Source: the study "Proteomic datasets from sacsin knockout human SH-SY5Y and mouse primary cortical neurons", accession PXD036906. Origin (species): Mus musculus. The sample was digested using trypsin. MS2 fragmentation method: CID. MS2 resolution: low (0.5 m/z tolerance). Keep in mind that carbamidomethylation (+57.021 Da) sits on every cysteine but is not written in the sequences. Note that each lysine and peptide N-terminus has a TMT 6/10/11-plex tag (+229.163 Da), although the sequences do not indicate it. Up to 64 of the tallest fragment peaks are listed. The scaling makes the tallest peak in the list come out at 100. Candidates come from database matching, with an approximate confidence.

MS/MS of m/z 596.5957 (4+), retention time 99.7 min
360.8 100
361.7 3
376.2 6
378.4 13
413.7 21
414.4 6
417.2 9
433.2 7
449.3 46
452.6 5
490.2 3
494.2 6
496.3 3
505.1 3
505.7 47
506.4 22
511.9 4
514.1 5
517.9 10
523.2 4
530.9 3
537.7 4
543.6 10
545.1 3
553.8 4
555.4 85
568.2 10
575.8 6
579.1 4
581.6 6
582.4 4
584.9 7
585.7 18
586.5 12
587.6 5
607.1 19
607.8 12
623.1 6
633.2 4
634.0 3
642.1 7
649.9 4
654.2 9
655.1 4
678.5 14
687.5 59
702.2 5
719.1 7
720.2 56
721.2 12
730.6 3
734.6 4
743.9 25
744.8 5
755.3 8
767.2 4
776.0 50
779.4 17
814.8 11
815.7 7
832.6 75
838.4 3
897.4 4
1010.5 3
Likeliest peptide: LGNAGIAALCPGLLLPSCK (very high)
Modified residues: only the fixed ones; Formula: C100[13C]8H185N25[15N]2O28S2; Mass error: +0.2 ppm; From protein: Ribonuclease inhibitor (Rnh1, Q91VI7); Position in protein: 234-252; Taxon: Mus musculus; Order not shown by the fragments: L1-I6, P11-L14, P16-C18
Explained peaks: 360.8 -> y4^2+, 376.2 -> y1, 378.4 -> b6^2+, 417.2 -> y5^2+, 449.3 -> b8^2+, 496.3 -> b3-H2O, 505.7 -> b9^2+, 568.2 -> b4-NH3, 607.1 -> y9^2+, 654.2 -> b12-H2O^2+, 678.5 -> y10-H2O^2+, 687.5 -> y10^2+, 743.9 -> y11^2+, 776.0 -> b14^2+, 779.4 -> y12^2+, 814.8 -> y13^2+, 832.6 -> b15^2+, 1010.5 -> b9